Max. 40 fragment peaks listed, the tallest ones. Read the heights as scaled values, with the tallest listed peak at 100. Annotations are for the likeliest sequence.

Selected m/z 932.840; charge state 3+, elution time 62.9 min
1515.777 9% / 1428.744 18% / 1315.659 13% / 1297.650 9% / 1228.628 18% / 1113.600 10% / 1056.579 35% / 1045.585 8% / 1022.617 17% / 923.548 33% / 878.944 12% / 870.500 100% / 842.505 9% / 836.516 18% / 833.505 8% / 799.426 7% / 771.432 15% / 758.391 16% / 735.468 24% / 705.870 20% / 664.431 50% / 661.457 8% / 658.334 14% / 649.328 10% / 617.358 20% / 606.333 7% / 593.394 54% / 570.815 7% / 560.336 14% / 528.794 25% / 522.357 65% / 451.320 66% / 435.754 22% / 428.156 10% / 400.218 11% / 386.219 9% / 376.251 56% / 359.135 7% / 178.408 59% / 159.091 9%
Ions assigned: 451.320 (y1+), 522.357 (y2+), 593.394 (y3+), 664.431 (y4+), 735.468 (y5+), 836.516 (y6+), 923.548 (y7+), 1022.617 (y8+), 376.251 (b1+), 560.336 (b3+), 617.358 (b4+), 771.432 (b6+), 870.500 (b7+), 1056.579 (b8+), 1113.600 (b9+), 1228.628 (b10+), 1315.659 (b11+), 1428.744 (b12+), 1515.777 (b13+), 1297.650 (b11-H2O+), 842.505 (a7+), 359.135 (internal WGD), 159.091 (Imm-W)
What it could be:
* [+304.2071]-APSGPGVWGDSISSTAVSTAAAAK[+304.2071]	very strong
Modifications: a TMTpro tag on the N-terminus and a TMTpro tag on K24
Monoisotopic mass: 2795.4951 Da
Cleavages seen: 19 of 23
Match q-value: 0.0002
From protein: Trinucleotide repeat-containing gene 6C protein (TNRC6C, Q9HCJ0)
Taxon: Homo sapiens

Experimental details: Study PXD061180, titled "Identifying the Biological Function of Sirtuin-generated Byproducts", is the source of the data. This sample is of Homo sapiens origin. Sample details: strain: HCT116; material: cell lysate; extract: soluble fraction after 48-58 °C heat gradient; multiplexed treatments: water control, O-acetyl-ADP-ribose, ADP-ribose, nicotinamide, NAD, AMP (1 mM each). The digest was prepared with trypsin. The spectra come from Orbitrap Fusion Lumos, and fragmentation was by HCD.